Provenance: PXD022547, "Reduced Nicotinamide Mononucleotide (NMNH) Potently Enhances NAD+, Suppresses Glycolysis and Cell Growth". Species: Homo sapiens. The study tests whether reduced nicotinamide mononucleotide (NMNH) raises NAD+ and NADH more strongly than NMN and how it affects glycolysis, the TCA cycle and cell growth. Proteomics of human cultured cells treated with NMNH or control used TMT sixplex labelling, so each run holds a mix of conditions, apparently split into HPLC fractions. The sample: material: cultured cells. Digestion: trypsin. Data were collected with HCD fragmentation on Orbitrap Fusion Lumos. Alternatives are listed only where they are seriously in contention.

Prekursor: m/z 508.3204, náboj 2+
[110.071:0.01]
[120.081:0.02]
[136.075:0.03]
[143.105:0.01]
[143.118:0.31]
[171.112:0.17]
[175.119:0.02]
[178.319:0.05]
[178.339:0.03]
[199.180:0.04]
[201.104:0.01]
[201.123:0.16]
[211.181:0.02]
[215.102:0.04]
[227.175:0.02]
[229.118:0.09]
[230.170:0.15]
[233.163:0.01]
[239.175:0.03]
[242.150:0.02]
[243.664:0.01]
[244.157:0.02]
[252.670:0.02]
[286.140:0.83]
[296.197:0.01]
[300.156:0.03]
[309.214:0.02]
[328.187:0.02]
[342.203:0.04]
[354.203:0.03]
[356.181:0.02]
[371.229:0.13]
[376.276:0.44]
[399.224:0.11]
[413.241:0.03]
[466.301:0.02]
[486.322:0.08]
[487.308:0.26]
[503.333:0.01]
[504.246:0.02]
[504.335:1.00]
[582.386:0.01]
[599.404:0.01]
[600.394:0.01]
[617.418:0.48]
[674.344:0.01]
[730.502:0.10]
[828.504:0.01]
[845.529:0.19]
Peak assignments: 143.118 is a2; 171.112 is b2; 199.180 is int LI-28; 201.123 is int DL-28; 215.102 is int VD; 227.175 is int LI; 229.118 is int DL; 230.170 is whole tag; 242.150 is int IQ; 286.140 is b3; 328.187 is int VDL; 342.203 is int DLI; 371.229 is a4; 376.276 is y1; 399.224 is b4; 486.322 is y2-18; 487.308 is y2-17; 504.335 is y2; 599.404 is y3-18; 600.394 is y3-17; 617.418 is y3; 730.502 is y4; 828.504 is y5-17; 845.529 is y5
Best hit: AVDLIQK[TMT6plex] 99%
Mods: a TMT 6/10/11-plex tag on K7 | Calculated mass: 1014.6276 Da | Precursor error: -1.4 ppm | Intensity explained: 91% | Backbone bonds with an ion: 5 of 6 | Measured neutral mass: 1014.626 Da | Order not fixed by the main ion series: A1-V2